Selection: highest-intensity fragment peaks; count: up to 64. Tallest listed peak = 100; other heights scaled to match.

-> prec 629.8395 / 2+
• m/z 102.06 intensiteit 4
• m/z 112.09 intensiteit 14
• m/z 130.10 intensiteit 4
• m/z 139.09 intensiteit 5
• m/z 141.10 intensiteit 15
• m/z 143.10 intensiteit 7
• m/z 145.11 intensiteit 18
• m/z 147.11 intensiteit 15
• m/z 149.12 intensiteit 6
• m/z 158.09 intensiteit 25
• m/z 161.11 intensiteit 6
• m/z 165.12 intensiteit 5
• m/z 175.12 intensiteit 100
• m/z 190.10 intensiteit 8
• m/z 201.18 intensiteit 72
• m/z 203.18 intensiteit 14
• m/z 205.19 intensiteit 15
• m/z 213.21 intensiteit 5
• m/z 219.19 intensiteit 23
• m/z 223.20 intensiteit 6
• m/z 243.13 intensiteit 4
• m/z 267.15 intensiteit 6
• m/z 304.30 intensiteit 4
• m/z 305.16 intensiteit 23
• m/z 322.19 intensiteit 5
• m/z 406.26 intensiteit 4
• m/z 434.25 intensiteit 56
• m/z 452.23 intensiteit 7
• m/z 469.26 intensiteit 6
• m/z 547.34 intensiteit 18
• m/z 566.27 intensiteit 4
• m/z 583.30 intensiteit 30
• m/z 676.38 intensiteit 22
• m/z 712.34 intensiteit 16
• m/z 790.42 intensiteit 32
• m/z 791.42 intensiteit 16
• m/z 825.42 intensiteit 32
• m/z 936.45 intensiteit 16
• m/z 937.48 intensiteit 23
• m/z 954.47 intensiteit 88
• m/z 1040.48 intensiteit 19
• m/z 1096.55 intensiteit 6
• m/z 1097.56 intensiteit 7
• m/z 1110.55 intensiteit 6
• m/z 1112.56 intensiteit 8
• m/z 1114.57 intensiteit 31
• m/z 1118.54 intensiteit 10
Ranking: {"[+304.2054]-ELENFFR": 0.99}
Bond coverage: 6 of 6 | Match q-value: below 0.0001 | Protein: Calbindin 2a (A0A3Q1FPY5) | Residues: 41-47 | Organism: Acanthochromis polyacanthus | Precursor neutral mass: 1257.664 Da | Order not fixed by the main ion series: none
Fragment assignments:
y(1) 175.12
b(1) 434.25
y(6) 825.42
b(4) 790.42
y(4) 583.30
y(1)-17 158.09
y(2)-17 305.16
b(5) 937.48
b(3) 676.38
b(2) 547.34
y(5) 712.34
imm R-17 112.09
y(3)-17 452.23
y(3) 469.26
y(2) 322.19
y(4)-17 566.27
imm E 102.06
a(1) 406.26
internal-LE 243.13

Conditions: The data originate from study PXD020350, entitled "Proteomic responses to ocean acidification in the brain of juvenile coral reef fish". Sample species: Acanthochromis polyacanthus. Recorded for this sample: material: whole brain; time: juvenile, 5 weeks old; extract: protein, tryptic peptides, SCX fractionated; mixed channels: control and elevated CO2 (short-term, long-term, inter-generational) for sensitive and tolerant parental phenotypes. The protein sample was treated with trypsin for digestion. The measurements were made on Q Exactive HF.